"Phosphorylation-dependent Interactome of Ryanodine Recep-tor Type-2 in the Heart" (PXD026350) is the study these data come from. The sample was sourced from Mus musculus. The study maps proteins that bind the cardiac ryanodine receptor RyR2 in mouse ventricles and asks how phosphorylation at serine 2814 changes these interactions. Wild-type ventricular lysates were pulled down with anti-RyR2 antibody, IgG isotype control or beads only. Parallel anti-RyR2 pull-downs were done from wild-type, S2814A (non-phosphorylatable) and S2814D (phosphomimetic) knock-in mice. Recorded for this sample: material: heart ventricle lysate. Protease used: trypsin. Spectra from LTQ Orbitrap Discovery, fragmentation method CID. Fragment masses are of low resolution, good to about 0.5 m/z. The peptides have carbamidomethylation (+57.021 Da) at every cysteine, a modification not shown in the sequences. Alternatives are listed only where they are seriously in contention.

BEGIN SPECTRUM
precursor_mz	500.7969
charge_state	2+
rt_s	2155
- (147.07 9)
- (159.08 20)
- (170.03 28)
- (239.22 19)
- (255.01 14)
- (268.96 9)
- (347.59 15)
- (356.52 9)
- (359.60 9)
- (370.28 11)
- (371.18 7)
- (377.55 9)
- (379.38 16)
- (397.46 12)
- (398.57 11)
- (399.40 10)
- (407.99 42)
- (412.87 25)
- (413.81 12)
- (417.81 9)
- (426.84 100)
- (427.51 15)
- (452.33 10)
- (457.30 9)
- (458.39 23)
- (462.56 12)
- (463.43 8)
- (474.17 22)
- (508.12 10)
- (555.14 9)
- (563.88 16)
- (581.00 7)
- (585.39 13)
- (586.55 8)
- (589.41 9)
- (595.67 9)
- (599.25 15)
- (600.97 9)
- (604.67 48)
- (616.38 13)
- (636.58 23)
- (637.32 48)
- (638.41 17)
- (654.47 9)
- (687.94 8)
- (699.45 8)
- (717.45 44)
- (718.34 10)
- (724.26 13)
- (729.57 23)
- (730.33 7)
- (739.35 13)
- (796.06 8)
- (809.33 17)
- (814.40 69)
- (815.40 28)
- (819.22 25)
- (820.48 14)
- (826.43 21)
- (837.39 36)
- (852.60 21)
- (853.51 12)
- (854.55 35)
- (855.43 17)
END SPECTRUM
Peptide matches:
* WPIKESLK - fairly confident
Modifications: none | Chemical formula: C48H77N11O12 | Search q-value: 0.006 | Observed mass: 999.579 Da | Order not fixed by the main ion series: K4-E5, S6-L7
Matched peaks:
147.07  y1
379.38  b3-H2O
407.99  y7²⁺
604.67  y5
637.32  b5-NH3
638.41  b5-NH3 isotope
654.47  b5
699.45  y6-H2O
717.45  y6
718.34  y6 isotope
814.40  y7
815.40  y7 isotope
854.55  b7
855.43  b7 isotope